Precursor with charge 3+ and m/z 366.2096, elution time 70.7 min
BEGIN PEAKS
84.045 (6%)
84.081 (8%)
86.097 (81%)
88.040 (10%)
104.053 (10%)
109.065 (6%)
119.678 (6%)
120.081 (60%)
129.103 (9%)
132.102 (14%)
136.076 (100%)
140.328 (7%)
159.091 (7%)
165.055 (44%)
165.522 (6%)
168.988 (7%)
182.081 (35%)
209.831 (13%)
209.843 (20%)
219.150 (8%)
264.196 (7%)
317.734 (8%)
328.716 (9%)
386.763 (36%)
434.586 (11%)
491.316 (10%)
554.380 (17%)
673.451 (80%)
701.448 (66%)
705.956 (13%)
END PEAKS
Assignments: 182.081 -> y1, 554.380 -> b5, 701.448 -> b6, 673.451 -> a6, 84.081 -> immonium K-NH3, 86.097 -> immonium L/I, 88.040 -> immonium D, 120.081 -> immonium F, 136.076 -> immonium Y
Best candidate: KRVGIFVDY
Certainty: good, 90%
Other contenders: none close
Chemical formula: C52H81N13O13; Calculated monoisotopic mass: 1095.6077 Da; Precursor error: -0.6 ppm; Backbone bonds with an ion: 3 of 8; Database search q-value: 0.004; Source protein: Pyrin (MEFV, O15553); Protein positions: 716-724; Taxon: Homo sapiens; Order not fixed by the main ion series: K1-I5, V7-D8

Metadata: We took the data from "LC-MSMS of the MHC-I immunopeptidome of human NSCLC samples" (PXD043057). The material is from Homo sapiens. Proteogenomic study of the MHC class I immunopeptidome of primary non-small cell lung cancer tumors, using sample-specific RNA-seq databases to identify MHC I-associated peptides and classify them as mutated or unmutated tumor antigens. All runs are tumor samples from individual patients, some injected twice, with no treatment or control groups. Sample details: material: lung tumor tissue; clinical group: non-small cell lung carcinoma; extract: MHC class I immunoprecipitation (W6/32), eluted peptides. Was there a digestion step? No, the peptides were measured without protease treatment. MS instrument: orbitrap.